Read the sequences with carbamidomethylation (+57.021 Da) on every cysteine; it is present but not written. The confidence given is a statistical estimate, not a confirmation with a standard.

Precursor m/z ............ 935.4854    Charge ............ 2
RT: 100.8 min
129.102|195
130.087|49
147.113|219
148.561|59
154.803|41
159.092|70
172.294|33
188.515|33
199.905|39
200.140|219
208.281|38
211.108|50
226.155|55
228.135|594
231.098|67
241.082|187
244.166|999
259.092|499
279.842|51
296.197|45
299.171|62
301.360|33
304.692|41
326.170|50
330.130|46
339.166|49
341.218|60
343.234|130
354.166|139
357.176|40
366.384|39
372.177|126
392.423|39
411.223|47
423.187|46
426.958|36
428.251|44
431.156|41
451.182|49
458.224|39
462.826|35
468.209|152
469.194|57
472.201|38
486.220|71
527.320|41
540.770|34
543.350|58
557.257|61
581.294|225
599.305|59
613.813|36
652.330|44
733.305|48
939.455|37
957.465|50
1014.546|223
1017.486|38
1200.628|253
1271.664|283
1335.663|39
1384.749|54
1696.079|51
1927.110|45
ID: EEINLAWDEVQSLVPK (99%)
PTMs: none | Formula: C84H132N20O28 | Mass error: +2.3 ppm | Explained intensity: 80% | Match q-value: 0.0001 | Measured neutral mass: 1868.956 Da
Marked peaks: 147.113 is y1, 244.166 is y2, 343.234 is y3, 543.350 is y5, 1014.546 is y9, 1200.628 is y10, 1271.664 is y11, 1384.749 is y12, 259.092 is b2, 372.177 is b3, 486.220 is b4, 599.305 is b5, 129.102 is y1-H2O, 130.087 is y1-NH3, 226.155 is y2-H2O, 241.082 is b2-H2O, 354.166 is b3-H2O, 468.209 is b4-H2O, 469.194 is b4-NH3, 581.294 is b5-H2O, 652.330 is b6-H2O, 231.098 is a2, 458.224 is a4, 200.140 is internal IN-CO, 228.135 is internal IN, 299.171 is internal NLA, 339.166 is internal EIN-H2O, 341.218 is internal INL, 357.176 is internal EIN, 428.251 is internal VQSL, 431.156 is internal WDE, 472.201 is internal DEVQ, 159.092 is imm(W)

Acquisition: The protein sample was treated with trypsin for digestion. The experiment used Q Exactive as its mass spectrometer.